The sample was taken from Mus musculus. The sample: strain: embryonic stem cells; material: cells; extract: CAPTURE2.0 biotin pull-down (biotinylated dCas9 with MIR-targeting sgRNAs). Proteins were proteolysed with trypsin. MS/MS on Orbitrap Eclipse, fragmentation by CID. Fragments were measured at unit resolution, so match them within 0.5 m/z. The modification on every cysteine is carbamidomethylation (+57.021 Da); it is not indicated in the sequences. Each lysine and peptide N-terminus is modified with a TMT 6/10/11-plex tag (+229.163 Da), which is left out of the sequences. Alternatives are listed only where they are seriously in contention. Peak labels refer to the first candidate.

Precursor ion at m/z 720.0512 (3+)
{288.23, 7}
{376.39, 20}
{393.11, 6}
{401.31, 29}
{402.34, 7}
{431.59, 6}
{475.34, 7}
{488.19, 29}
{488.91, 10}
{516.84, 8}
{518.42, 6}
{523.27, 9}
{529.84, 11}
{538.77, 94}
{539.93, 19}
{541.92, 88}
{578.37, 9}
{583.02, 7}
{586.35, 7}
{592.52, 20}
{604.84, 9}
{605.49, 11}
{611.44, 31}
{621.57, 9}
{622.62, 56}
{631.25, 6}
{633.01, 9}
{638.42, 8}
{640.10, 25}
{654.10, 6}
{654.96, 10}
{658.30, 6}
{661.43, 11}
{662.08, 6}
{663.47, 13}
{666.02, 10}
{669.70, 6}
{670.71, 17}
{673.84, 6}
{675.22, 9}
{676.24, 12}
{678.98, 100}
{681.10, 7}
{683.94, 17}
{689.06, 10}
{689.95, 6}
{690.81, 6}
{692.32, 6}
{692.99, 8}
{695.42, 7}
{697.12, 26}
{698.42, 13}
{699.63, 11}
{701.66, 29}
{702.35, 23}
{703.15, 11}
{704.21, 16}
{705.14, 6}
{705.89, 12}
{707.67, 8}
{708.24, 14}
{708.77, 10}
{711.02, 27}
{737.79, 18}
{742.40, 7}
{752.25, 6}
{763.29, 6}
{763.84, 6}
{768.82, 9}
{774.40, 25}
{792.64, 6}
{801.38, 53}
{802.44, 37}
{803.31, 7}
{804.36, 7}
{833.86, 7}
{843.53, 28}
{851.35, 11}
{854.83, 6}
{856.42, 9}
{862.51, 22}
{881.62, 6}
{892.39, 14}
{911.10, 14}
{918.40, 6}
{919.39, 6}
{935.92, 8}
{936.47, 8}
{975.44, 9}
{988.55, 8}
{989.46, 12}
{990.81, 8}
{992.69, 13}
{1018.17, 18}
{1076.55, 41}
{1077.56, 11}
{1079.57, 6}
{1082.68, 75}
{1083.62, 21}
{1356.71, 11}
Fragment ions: y_2 at 288.23 | b_1 at 393.11 | y_3 at 401.31 | y_3 M+1 at 402.34 | b_7++ at 538.77 | y_9++ at 541.92 | b_8-H2O++ at 578.37 | y_10++ at 592.52 | y_5 at 611.44 | b_10++ at 708.77 | y_6 at 742.40 | b_11++ at 774.40 | y_7 at 856.42 | b_5 at 862.51 | b_14++ at 935.92 | b_6 at 975.44 | b_15++ at 992.69 | b_7 at 1076.55 | b_7 M+1 at 1077.56 | y_9 at 1082.68 | y_9 M+1 at 1083.62
First choice: YPDEQLTPENMPLILR [high, 99%]
Theoretical neutral mass: 2157.1343 Da; Error: -1.2 ppm; Backbone bonds with an ion: 10 of 15